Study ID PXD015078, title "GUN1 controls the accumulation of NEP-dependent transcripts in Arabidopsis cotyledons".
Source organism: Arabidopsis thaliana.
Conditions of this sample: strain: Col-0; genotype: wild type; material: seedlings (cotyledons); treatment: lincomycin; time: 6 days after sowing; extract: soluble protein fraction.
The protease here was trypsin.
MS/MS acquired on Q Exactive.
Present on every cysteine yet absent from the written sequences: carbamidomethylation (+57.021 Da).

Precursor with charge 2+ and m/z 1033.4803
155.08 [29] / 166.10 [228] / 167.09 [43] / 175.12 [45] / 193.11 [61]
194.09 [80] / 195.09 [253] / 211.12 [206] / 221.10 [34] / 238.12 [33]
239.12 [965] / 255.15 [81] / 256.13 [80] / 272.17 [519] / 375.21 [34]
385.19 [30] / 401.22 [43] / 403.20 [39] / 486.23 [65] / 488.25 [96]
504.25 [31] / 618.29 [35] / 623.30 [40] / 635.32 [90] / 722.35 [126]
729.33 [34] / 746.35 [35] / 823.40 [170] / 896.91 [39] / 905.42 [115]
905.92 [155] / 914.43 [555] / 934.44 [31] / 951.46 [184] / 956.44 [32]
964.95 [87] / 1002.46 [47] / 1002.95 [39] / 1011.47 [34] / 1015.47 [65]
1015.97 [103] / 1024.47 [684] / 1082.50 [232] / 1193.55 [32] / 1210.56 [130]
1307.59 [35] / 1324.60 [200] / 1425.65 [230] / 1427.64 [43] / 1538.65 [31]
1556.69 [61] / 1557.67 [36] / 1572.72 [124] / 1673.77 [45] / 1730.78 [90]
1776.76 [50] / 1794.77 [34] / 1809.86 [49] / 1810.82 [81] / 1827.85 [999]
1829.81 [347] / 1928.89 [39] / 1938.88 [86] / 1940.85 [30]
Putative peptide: HTPGTFTNQMQTSFSEPR
Confidence in the match: very strong, 99%
Next best: -
Modified residues: none | Elemental formula: C88H132N26O30S | Calculated monoisotopic mass: 2064.9323 Da | Error: +6.6 ppm | Bond coverage: 17 of 17 | Observed mass: 2064.946 Da | Order not shown by the fragments: none
Interpreted peaks:
155.08 [29] = internal-PG / 166.10 [228] = none / 167.09 [43] = none / 175.12 [45] = y1 / 193.11 [61] = none
194.09 [80] = none / 195.09 [253] = none / 211.12 [206] = a2 / 221.10 [34] = b2-H2O / 238.12 [33] = internal-TPG-H2O
239.12 [965] = b2 / 255.15 [81] = y2-NH3 / 256.13 [80] = internal-TPG / 272.17 [519] = y2 / 375.21 [34] = none
385.19 [30] = none / 401.22 [43] = y3 / 403.20 [39] = internal-PGTF / 486.23 [65] = none / 488.25 [96] = y4
504.25 [31] = none / 618.29 [35] = y5-NH3 / 623.30 [40] = b6-H2O / 635.32 [90] = y5 / 722.35 [126] = y6
729.33 [34] = none / 746.35 [35] = none / 823.40 [170] = y7 / 896.91 [39] = none / 905.42 [115] = y16-H2O++
905.92 [155] = y16-NH3++ / 914.43 [555] = y16++ / 934.44 [31] = none / 951.46 [184] = y8 / 956.44 [32] = y17-NH3++
964.95 [87] = y17++ / 1002.46 [47] = none / 1002.95 [39] = none / 1011.47 [34] = none / 1015.47 [65] = none
1015.97 [103] = none / 1024.47 [684] = p-H2O++ / 1082.50 [232] = y9 / 1193.55 [32] = none / 1210.56 [130] = y10
1307.59 [35] = none / 1324.60 [200] = y11 / 1425.65 [230] = y12 / 1427.64 [43] = none / 1538.65 [31] = none
1556.69 [61] = none / 1557.67 [36] = none / 1572.72 [124] = y13 / 1673.77 [45] = y14 / 1730.78 [90] = y15
1776.76 [50] = b16-H2O / 1794.77 [34] = b16 / 1809.86 [49] = none / 1810.82 [81] = y16-NH3 / 1827.85 [999] = y16
1829.81 [347] = none / 1928.89 [39] = y17 / 1938.88 [86] = none / 1940.85 [30] = none